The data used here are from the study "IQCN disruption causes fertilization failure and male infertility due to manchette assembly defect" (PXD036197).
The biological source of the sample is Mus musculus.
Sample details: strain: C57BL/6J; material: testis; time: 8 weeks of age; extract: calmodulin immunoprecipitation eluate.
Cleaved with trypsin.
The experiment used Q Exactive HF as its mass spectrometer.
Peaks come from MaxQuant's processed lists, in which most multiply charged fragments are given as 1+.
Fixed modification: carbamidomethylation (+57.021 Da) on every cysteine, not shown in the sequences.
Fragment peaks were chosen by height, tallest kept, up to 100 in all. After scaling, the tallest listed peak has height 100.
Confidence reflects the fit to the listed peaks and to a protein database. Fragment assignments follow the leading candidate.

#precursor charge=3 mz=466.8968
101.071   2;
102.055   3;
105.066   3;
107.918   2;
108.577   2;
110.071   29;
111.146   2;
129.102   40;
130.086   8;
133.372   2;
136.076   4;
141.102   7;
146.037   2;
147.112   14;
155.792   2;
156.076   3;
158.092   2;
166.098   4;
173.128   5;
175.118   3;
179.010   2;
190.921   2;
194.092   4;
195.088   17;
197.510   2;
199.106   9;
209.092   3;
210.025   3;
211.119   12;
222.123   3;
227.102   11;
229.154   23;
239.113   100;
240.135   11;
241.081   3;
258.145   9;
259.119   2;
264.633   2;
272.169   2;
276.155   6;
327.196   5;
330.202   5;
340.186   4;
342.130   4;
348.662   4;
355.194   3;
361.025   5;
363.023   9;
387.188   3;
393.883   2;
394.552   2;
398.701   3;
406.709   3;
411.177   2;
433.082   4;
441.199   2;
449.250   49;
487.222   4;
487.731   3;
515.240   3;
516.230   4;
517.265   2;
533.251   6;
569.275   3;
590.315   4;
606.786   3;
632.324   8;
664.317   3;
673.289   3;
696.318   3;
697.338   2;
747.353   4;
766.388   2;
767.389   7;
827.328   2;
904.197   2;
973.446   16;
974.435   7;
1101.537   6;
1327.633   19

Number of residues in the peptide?
12 amino acid residues.

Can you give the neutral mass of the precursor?
Computed: 1397.669 Da. Method: (m/z − 1.00728) × 3.

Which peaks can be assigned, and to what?
imm. Q (101.07), imm. E (102.06), y1-H2O (129.10), y1-NH3 (130.09), a2 (141.10), y1 (147.11), y2-H2O (258.15), y2 (276.16), int(PED) (342.13), int(PEK) (355.19), y3-H2O (387.19), int(PEDV) (441.20), y8^2+ (487.22), y4-H2O (515.24), y4-NH3 (516.23), y4 (533.25), y10-H2O^2+ (606.79), y5 (632.32), y11^2+ (664.32), int(PEKPED) (696.32), y6 (747.35), y8 (973.45), y9 (1101.54), y11 (1327.63)

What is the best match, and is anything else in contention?
1. APEKPEDVQEEK (almost certain)

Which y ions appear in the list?
y1, y2, y4, y5, y6, y8, y9 and y11.

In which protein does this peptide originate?
Calmegin (Clgn, P52194), residues 528 to 539.

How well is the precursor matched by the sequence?
theoretical_mz=466.8964; error=+0.8 ppm.

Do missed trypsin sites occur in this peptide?
None were missed.